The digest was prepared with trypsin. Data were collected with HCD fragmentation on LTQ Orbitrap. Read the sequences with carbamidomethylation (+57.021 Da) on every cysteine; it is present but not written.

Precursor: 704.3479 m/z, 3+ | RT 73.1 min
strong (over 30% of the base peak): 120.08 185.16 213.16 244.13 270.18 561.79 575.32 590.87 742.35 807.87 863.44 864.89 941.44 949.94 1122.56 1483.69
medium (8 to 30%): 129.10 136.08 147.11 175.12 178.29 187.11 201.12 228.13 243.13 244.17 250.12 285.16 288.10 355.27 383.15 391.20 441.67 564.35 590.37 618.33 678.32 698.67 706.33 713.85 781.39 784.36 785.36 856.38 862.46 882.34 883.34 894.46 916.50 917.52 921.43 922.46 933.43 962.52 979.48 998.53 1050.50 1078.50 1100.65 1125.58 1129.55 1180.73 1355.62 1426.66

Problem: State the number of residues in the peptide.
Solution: 19 residues long.

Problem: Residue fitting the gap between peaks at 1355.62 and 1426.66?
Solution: Taking the difference yields 71.04, in agreement with alanine (A), residue mass 71.04.

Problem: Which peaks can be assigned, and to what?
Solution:
y1: 147.11
y2: 244.17
y5: 575.32
y7: 863.44
y8: 962.52
y9: 1125.58
y11: 1355.62
y11^2: 678.32
y12: 1426.66
y13: 1483.69
y13^2: 742.35
y14^2: 807.87
y15^2: 864.89
y16^2: 921.43
y17^2: 949.94
b2: 213.16
b3: 270.18
y1-H2O: 129.10
y15-NH3^2: 856.38
y17-NH3^2: 941.44
a2: 185.16
p-NH3^3: 698.67
internal-LN: 228.13
internal-GLN: 285.16
immonium F: 120.08
immonium Y: 136.08

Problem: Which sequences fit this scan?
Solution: VLGLNMGADDYVCKPFSPK
Match probability: 0.99
Next best: none